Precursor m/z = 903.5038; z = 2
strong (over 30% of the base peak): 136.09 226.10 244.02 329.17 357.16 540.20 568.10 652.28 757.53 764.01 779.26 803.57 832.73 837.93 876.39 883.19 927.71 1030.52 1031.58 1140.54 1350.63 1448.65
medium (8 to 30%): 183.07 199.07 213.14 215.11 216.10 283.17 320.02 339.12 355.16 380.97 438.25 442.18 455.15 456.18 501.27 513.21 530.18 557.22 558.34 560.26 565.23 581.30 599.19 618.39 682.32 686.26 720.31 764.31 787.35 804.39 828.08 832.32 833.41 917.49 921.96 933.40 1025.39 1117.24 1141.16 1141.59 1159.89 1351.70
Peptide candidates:
  GSVLVPLPDIEQGPGVTK (prob. 90%)
Modified residues: none
Elemental formula: C81H136N20O26
Monoisotopic mass: 1804.9935 Da
Bond coverage: 7 of 17
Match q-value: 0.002
Residues whose order the peaks leave open: G1-V3, P6-L7, P8-E11, P14-K18
Peak assignments: 501.27 [y5]; 558.34 [y6]; 686.26 [y7]; 1140.54 [y11]; 1350.63 [y13]; 244.02 [b3]; 357.16 [b4]; 456.18 [b5]; 540.20 [y6-H2O]; 1025.39 [y10-H2O]; 513.21 [y10-H2O(2+)]; 618.39 [y12-H2O(2+)]; 226.10 [b3-H2O]; 339.12 [b4-H2O]; 438.25 [b5-H2O]; 216.10 [a3]; 329.17 [a4 or y3-H2O]; 1351.70 [y13 isotope]

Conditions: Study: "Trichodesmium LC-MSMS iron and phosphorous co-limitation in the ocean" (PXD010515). Source species: Trichodesmium erythraeum IMS101. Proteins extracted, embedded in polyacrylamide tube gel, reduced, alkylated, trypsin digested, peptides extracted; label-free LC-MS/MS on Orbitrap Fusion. Sample details: strain: IMS101. Digestion: trypsin. MS used: Orbitrap Fusion. Fragments were measured at unit resolution, so match them within 0.5 m/z.